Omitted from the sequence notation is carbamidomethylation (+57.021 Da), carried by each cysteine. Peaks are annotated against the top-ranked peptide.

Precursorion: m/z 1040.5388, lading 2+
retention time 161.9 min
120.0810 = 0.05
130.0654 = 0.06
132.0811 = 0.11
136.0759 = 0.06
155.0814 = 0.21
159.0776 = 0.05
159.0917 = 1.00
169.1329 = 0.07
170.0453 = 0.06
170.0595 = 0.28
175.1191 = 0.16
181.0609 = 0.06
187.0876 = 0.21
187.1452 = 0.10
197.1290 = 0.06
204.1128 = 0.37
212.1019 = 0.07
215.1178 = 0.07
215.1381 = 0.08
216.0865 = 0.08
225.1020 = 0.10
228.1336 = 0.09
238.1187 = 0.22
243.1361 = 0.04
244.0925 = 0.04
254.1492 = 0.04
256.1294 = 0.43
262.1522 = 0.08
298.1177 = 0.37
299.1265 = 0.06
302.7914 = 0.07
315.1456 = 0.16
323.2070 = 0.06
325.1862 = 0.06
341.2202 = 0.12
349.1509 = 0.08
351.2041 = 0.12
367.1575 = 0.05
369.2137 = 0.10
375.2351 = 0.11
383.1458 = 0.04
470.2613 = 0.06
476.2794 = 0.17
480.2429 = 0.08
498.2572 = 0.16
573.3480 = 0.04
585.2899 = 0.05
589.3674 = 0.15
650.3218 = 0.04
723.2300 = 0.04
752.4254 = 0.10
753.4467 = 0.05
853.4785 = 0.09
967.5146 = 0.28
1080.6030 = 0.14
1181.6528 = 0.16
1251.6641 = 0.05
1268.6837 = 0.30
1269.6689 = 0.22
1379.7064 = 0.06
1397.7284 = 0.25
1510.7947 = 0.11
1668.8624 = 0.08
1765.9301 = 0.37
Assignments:
| m/z | ion |
|---|---|
| 136.0759 | immonium Y |
| 155.0814 | PG internal |
| 159.0776 | GT internal |
| 159.0917 | immonium W |
| 175.1191 | y1+ |
| 187.1452 | TL-CO internal |
| 197.1290 | TL-H2O internal |
| 215.1381 | TL internal |
| 228.1336 | LN internal |
| 238.1187 | PGT-H2O internal |
| 243.1361 | LE internal |
| 256.1294 | PGT internal |
| 262.1522 | y2+ |
| 298.1177 | b2-NH3+ |
| 315.1456 | b2+ |
| 369.2137 | PGTL internal |
| 375.2351 | y3+ |
| 476.2794 | y4+ |
| 498.2572 | PGTLE internal |
| 585.2899 | PGTLES internal |
| 589.3674 | y5+ |
| 752.4254 | y6+ |
| 853.4785 | y7+ |
| 967.5146 | y8+ |
| 1080.6030 | y9+ |
| 1181.6528 | y10+ |
| 1251.6641 | y11-NH3+ |
| 1268.6837 | y11+ |
| 1379.7064 | y12-H2O+ |
| 1397.7284 | y12+ |
| 1765.9301 | y16+ |
What it could be:
#1 WQPGTLESTLNTYLTLSR (confident, 99%)
PTMs: none; Chemical formula: C93H146N24O30; Share of listed intensity explained: 65%; Cleavages seen: 13 of 17; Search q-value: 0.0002; Source protein: Apolipoprotein N-acyltransferase (cutE, B4EV24)

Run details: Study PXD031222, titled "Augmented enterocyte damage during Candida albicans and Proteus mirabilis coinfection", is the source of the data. The study covers Candida albicans and Proteus mirabilis HI4320. Experimental condition: strain: HI4320; medium: KBM cell culture medium; treatment: none (unconditioned medium); time: 5 h. For digestion, trypsin was used. Instrument | Q Exactive HF.